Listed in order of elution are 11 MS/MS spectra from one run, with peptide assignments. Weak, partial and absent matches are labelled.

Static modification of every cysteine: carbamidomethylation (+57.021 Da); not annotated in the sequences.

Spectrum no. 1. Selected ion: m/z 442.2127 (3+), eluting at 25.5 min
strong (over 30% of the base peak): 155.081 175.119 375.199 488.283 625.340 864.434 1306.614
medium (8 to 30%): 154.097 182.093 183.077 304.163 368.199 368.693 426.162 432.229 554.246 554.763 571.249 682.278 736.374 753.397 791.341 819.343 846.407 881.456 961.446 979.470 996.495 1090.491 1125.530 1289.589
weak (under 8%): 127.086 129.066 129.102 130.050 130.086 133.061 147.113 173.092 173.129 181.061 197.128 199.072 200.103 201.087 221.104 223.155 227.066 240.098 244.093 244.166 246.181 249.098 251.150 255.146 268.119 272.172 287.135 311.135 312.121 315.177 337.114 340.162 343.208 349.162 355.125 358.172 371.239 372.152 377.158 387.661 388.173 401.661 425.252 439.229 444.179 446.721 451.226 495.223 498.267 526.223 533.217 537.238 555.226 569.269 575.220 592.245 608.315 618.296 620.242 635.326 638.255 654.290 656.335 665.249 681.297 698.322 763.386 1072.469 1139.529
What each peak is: y1 175.119, y2 304.163, y3 375.199, y4 488.283, y5 625.340, y6 753.397, y7 881.456, y8 996.495, y9 1125.530, b2 200.103, b4 444.179, y2-NH3 287.135, y3-NH3 358.172, y5-NH3 608.315, y6-NH3 736.374, y6-H2O++ 368.199, y6-NH3++ 368.693, y7-NH3 864.434, y7-H2O++ 432.229, y8-NH3 979.470, y9-NH3++ 554.763, b2-H2O 182.093, b2-NH3 183.077, b3-H2O 311.135, b3-NH3 312.121, b4-H2O 426.162, b6-H2O 682.278, b7-H2O 819.343, int(AE-CO) 173.092, int(AE) 201.087, int(HL-CO) 223.155, int(DQ) 244.093, int(HL) 251.150, int(DQQ) 372.152
Candidates, best first:
#1 QAEDQQHLAER (confidence 99%)
Theoretical neutral mass: 1323.6167 Da
Precursor mass error: -0.4 ppm
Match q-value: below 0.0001
Observed mass: 1323.616 Da

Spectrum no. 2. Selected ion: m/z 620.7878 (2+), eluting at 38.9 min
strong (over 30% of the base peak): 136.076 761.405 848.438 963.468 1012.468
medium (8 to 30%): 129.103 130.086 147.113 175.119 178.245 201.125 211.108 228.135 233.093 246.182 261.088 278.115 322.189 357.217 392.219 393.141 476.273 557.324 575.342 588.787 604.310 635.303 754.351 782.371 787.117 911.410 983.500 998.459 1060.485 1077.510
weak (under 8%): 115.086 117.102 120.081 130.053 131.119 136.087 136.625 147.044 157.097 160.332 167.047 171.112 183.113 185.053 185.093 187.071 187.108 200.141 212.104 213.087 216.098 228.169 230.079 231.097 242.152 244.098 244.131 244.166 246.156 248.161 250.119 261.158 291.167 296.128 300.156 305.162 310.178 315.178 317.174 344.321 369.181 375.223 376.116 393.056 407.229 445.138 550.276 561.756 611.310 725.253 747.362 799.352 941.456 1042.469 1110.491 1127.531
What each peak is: y1 147.113, y2 246.182, y3 375.223, y4 476.273, y5 575.342, y7 761.405, y8 848.438, y9 963.468, y10 1077.510, b2 278.115, b3 393.141, y1-H2O 129.103, y1-NH3 130.086, y3-H2O 357.217, y10-NH3 1060.485, b2-NH3 261.088, b3-NH3 376.116, a2 250.119, int(VT-H2O) 183.113, int(GE) 187.071, int(VT) 201.125, int(TE-H2O) 213.087, int(ND) 230.079, int(TE) 231.097, imm(Y) 136.076
Candidates, best first:
#1 YNDSGEVTEVK (confidence 99%)
Theoretical neutral mass: 1239.5619 Da
Precursor mass error: -0.7 ppm
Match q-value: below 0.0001
Observed mass: 1239.561 Da

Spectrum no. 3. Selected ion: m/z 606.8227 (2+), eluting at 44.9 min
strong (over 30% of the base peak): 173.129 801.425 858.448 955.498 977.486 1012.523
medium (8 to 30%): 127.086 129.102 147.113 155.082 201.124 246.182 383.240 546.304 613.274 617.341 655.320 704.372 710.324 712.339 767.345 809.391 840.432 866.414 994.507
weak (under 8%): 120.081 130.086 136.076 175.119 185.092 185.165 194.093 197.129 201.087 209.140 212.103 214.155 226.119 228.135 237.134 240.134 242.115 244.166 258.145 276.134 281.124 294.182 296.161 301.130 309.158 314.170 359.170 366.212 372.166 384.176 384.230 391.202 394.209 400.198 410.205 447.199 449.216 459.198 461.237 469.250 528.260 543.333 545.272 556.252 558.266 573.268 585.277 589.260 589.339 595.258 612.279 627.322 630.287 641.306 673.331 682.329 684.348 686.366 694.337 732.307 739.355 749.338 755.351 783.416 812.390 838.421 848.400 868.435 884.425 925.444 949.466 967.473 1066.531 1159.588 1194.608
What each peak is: y1 147.113, y2 246.182, y3 383.240, y4 546.304, y5 617.341, y6 704.372, y7 801.425, y8 858.448, y9 955.498, y10 1012.523, b2 201.124, b3 258.145, b10 967.473, b11 1066.531, y1-H2O 129.102, y1-NH3 130.086, y3-NH3 366.212, y6-H2O 686.366, y7-H2O 783.416, y8-H2O 840.432, y9-H2O++ 469.250, y10-H2O 994.507, b3-H2O 240.134, b5-H2O 394.209, b9-H2O 812.390, a2 173.129, int(GP-CO) 127.086, int(GP) 155.082, int(PS) 185.092, int(HV-CO) 209.140, int(GPG) 212.103, int(HV) 237.134, int(GPS) 242.115, int(YH) 301.130, int(GPGP) 309.158, int(AYH) 372.166, int(YHV) 400.198, int(PGPSA) 410.205, int(SAYH) 459.198, int(PSAYH) 556.252, int(PGPSAY) 573.268, int(PSAYHV) 655.320, imm(Y) 136.076
Candidates, best first:
#1 SLGPGPSAYHVK (confidence 99%)
Theoretical neutral mass: 1211.6299 Da
Precursor mass error: +0.8 ppm
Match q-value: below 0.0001
Observed mass: 1211.631 Da

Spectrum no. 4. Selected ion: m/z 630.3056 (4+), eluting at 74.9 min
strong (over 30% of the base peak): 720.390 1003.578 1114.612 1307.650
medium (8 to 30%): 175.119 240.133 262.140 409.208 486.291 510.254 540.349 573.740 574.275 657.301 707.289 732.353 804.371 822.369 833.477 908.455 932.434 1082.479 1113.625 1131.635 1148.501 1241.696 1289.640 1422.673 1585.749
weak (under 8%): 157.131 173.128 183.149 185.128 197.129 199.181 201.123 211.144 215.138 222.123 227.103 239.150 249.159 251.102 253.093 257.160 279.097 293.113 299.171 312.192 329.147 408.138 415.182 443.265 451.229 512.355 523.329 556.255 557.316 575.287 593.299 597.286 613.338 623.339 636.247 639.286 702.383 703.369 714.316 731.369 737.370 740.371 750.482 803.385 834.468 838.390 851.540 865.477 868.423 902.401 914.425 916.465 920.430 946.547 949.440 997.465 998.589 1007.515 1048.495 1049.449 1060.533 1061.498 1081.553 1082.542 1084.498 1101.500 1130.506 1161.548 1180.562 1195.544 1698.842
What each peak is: y4 486.291, y5 623.339, y7 865.477, y9 1081.553, y11 1307.650, y12 1422.673, y13 1585.749, y14 1698.842, b2 185.128, b4 415.182, b6 707.289, y10-NH3++ 597.286, y11-H2O 1289.640, y18-NH3++ 1101.500, a2 157.131, int(DYE) 408.138
Candidates, best first:
#1 LADDYEILYDPETDKNHPLEK (confidence 99%)
Theoretical neutral mass: 2517.1911 Da
Precursor mass error: +0.9 ppm
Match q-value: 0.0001
Observed mass: 2517.193 Da
Probable second peptide in the scan: KQGLLPLTFDK [z=2] - b2 257.160, y2 262.140, y3 409.208, y4 510.254, b5 540.349, y6 720.390, b7 750.482, y7 833.477, y9 1003.578, b10 1113.625, y10 1131.635

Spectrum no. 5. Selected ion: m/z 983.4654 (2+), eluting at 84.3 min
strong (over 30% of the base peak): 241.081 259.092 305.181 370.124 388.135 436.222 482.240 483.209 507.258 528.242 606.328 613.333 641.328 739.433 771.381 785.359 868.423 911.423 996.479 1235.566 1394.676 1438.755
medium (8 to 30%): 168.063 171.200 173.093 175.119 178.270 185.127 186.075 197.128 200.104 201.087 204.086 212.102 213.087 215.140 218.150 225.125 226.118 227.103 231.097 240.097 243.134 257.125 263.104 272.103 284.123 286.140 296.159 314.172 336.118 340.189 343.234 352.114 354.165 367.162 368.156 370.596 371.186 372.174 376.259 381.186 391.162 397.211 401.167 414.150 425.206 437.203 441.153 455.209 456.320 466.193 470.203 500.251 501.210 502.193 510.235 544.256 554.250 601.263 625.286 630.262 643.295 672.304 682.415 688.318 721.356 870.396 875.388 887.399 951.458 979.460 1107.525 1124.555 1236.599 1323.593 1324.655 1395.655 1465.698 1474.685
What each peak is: y2 218.150, y3 305.181, y4 436.222, y5 507.258, y6 606.328, y7 721.356, y8 868.423, y9 996.479, y10 1124.555, y13 1394.676, y14 1465.698, b2 259.092, b3 388.135, b6 643.295, y9-NH3 979.460, y10-NH3 1107.525, y11-NH3 1235.566, b2-H2O 241.081, b3-H2O 370.124, b4-H2O 483.209, b5-H2O 554.250, b6-H2O 625.286, a2 231.097, int(DVA) 286.140, int(ELA-H2O) 296.159, int(ELA) 314.172, int(EEL-H2O) 354.165, int(EEL) 372.174, int(QFD) 391.162
Candidates, best first:
#1 EEELAAAQQQFDVAMSAK (confidence 99%)
Theoretical neutral mass: 1964.9150 Da
Precursor mass error: +0.7 ppm
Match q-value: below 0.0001
Observed mass: 1964.916 Da

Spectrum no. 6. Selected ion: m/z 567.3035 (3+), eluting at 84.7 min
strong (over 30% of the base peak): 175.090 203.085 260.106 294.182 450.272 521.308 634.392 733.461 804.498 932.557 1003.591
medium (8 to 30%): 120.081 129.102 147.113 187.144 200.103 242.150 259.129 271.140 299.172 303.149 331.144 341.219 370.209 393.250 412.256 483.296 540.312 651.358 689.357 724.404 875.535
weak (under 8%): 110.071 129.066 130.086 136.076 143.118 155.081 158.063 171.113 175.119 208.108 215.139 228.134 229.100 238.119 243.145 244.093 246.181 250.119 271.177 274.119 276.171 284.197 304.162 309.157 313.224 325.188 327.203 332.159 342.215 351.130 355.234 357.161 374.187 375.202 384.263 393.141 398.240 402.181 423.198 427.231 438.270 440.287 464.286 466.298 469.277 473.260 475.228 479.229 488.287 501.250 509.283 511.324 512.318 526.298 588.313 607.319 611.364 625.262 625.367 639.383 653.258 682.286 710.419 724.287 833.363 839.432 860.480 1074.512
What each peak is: y1 175.119, y4 475.228, y4++ 238.119, y5 588.313, y6 689.357, b2 215.139, a2 187.144
Candidates, best first:
#1 TLNEVLQNVTLGENR (confidence 90%)
Theoretical neutral mass: 1698.8901 Da
Precursor mass error: -0.8 ppm
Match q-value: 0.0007
Observed mass: 1698.889 Da

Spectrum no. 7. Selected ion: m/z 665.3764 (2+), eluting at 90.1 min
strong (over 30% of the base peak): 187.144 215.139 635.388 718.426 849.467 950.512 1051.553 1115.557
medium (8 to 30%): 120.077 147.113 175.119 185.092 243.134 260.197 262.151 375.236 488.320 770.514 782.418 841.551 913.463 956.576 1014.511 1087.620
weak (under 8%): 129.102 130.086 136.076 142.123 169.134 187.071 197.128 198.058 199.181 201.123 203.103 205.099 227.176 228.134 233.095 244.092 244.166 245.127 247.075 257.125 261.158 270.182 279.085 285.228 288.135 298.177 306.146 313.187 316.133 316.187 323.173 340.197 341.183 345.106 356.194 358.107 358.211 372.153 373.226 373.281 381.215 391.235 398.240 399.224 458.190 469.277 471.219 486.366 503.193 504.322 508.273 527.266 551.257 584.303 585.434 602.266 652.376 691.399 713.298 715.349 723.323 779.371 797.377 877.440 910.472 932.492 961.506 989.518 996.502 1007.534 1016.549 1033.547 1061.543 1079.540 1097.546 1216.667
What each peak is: y1 147.113, y2 260.197, y3 373.281, y4 486.366, y5 585.434, y7 770.514, y8 841.551, y9 956.576, y10 1087.620, y11 1216.667, b2 243.134, y1-H2O 129.102, y1-NH3 130.086, a2 215.139
Candidates, best first:
#1 LEMDAGQVLLLK (confidence 99%)
Theoretical neutral mass: 1328.7374 Da
Precursor mass error: +0.7 ppm
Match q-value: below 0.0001
Observed mass: 1328.738 Da
Probable second peptide in the scan: TLTTMM[+15.9949]FILSR [z=2] - y1 175.119, y2 262.151, b3 316.187, y3 375.236, y4 488.320, y5 635.388, y6 782.418, y7 913.463, y8 1014.511, y9 1115.557

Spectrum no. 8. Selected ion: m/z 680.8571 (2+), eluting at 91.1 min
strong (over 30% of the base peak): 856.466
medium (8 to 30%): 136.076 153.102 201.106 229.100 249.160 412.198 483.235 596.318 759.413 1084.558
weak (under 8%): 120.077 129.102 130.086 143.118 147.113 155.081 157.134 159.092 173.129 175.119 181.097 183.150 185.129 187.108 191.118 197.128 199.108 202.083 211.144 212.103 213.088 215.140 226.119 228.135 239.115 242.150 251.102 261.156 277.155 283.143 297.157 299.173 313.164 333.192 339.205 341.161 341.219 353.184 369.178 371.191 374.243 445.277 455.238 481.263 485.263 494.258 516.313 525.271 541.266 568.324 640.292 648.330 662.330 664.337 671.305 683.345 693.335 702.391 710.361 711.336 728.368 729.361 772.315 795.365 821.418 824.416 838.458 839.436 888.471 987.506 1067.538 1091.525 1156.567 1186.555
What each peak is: y1 147.113, y2 261.156, y3 374.243, y4 445.277, y5 516.313, y6 702.391, y7 759.413, y8 856.466, y9 987.506, y9++ 494.258, y10 1084.558, b2 277.155, y1-H2O 129.102, y1-NH3 130.086, y8-NH3 839.436, y10-NH3 1067.538, a2 249.160, int(PG) 155.081, int(AL-CO) 157.134, int(LP-CO) 183.150, int(AL) 185.129, int(PM-CO) 201.106, int(LP) 211.144, int(LN) 228.135, int(PM) 229.100, int(ALN) 299.173, int(PGW) 341.161, int(PGWA) 412.198, int(PGWAA) 483.235, int(PGWAAL) 596.318, int(PMPGWA) 640.292, imm(Y) 136.076, imm(W) 159.092
Candidates, best first:
#1 YLPMPGWAALNK (confidence 99%)
Theoretical neutral mass: 1359.7009 Da
Precursor mass error: -0.9 ppm
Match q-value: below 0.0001
Observed mass: 1359.700 Da

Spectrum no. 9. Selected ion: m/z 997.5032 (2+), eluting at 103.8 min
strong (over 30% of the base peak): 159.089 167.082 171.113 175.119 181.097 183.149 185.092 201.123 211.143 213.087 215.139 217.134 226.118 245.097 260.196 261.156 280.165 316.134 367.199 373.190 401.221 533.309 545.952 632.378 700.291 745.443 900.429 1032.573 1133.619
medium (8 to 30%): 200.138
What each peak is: y2 260.196, y4 533.309, y5 632.378, y9 1032.573, y10 1133.619, b2 245.097, b2-CH4SO 181.097, int(VSW) 373.190, imm(W) 159.089
Candidates, best first:
#1 M[+15.9949]PSLSPTMTEGTIVSWLK (confidence 50%)
#2 MPSLSPTM[+15.9949]TEGTIVSWLK (confidence 40%)
Observed mass: 1992.992 Da

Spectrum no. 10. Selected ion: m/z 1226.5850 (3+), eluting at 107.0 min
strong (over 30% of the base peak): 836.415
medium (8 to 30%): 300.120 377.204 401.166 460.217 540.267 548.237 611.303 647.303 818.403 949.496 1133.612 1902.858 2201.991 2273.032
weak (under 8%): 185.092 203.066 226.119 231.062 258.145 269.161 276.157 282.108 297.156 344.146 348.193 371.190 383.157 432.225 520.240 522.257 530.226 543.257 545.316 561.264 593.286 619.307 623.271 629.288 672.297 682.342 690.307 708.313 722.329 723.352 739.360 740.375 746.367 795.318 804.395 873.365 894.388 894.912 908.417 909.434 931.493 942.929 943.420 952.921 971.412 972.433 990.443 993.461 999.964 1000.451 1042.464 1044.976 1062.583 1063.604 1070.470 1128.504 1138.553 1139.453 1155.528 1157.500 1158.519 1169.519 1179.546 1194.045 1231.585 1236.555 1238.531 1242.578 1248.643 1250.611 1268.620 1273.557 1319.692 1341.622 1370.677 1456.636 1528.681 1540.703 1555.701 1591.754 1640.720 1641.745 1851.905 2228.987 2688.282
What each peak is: y2 276.157, y3 377.204, y4 540.267, y5 611.303, y6 682.342, y7 739.360, y8 836.415, y9 949.496, y10 1062.583, y11 1133.612, y12 1248.643, y13 1319.692, y26 2688.282, b2 231.062, b3 344.146, b9 990.443, y2-H2O 258.145, y4-H2O 522.257, y5-H2O 593.286, y5-H2O++ 297.156, y7-NH3 722.329, y8-H2O 818.403, y9-H2O 931.493, b8-H2O 873.365, b9-H2O 972.433, b21-NH3 2228.987, a2 203.066, int(PS) 185.092, int(PGA) 226.119, int(PSD-H2O) 282.108, int(PSD) 300.120, int(TFV) 348.193, int(IADA) 371.190, int(PSDT) 401.166, int(PGAAY) 460.217, int(PSDTF) 548.237, int(PGAAYT) 561.264, int(PSDTFV) 647.303
Candidates, best first:
#1 DDLPSDTFVVYQGHHGDFGASIADAILPGAAYTEK (confidence 90%)
Theoretical neutral mass: 3676.7322 Da
Precursor mass error: +0.3 ppm
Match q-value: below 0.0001
Observed mass: 3676.733 Da

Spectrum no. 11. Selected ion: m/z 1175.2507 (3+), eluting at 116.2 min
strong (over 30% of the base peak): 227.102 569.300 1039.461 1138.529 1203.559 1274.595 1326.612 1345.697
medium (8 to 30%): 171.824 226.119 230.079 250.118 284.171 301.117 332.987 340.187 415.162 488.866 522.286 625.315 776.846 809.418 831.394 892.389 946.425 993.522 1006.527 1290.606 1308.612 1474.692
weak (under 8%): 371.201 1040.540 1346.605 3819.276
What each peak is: y2 284.171, y3 371.201, y5 569.300, y7 831.394, y8 946.425, y11 1203.559, y12 1274.595, y14 1474.692, b2 230.079, b3 301.117, b4 415.162, b9 892.389, b10 1039.461, b11 1138.529, b13 1326.612, b15++ 776.846, b13-H2O 1308.612, int(PE) 227.102, int(PEL) 340.187
Candidates, best first:
#1 NDANPATHAFVTSPELVTALSIAGSLDFDPTSHK (confidence 90%)
Theoretical neutral mass: 3522.7267 Da
Precursor mass error: +1.0 ppm
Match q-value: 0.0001
Observed mass: 3522.730 Da

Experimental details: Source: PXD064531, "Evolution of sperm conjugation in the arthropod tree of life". Sample conditions: organism: Cuerna striata; material: spermatostyles (pooled from several males); extract: SDS-PAGE gel slice, in-gel tryptic digest; fraction: gel slice 2. For digestion, trypsin was used. Instrument of acquisition: Orbitrap Fusion Lumos.